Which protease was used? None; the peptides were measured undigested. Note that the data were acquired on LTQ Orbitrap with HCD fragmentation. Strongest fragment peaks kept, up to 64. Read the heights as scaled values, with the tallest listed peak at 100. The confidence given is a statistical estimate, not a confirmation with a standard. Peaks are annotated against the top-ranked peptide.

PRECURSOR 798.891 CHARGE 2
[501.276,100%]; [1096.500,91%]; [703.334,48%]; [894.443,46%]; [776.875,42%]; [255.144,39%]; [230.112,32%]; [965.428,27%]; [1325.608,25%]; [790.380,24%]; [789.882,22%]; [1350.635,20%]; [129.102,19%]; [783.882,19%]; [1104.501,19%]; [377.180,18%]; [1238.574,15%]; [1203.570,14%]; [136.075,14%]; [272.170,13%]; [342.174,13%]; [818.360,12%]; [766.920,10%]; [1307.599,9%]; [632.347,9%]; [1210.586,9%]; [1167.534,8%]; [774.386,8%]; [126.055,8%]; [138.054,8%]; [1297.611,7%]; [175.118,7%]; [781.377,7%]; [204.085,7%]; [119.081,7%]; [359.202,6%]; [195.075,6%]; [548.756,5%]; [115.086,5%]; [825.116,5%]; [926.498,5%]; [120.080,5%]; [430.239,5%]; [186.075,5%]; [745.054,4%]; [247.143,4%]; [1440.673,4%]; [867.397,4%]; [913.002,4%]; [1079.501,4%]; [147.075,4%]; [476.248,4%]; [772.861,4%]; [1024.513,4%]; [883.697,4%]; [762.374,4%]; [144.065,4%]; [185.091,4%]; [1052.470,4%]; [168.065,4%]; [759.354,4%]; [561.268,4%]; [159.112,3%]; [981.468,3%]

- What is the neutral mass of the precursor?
  A neutral mass of 1595.767 Da follows from (m/z − 1.00728) × 2.

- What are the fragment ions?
  m/z 175.118: y1+
m/z 272.170: y2+
m/z 359.202: y3+
m/z 430.239: y4+
m/z 501.276: y5+
m/z 703.334: y7+
m/z 818.360: y8+
m/z 965.428: y9+
m/z 561.268: y10++
m/z 230.112: b2+
m/z 377.180: b3+
m/z 476.248: b4+
m/z 632.347: b5+
m/z 894.443: b7+
m/z 981.468: b8+
m/z 1096.500: b9+
m/z 548.756: b9++
m/z 1167.534: b10+
m/z 1238.574: b11+
m/z 1325.608: b12+
m/z 255.144: y2-NH3+
m/z 342.174: y3-NH3+
m/z 1104.501: y10-NH3+
m/z 1203.570: y11-NH3+
m/z 1350.635: y12-NH3+
m/z 1307.599: b12-H2O+
m/z 1210.586: a11+
m/z 1297.611: a12+
m/z 789.882: precursor-H2O++
m/z 790.380: precursor-NH3++
m/z 185.091: internal-SP
m/z 247.143: internal-FV
m/z 120.080: immonium F

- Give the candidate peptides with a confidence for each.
  #1 TQFVRFDSDAASPR - 0.99

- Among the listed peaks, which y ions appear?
  y1, y2, y3, y4, y5, y7, y8, y9 and y10.

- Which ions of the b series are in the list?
  b2, b3, b4, b5, b7, b8, b9, b10, b11 and b12.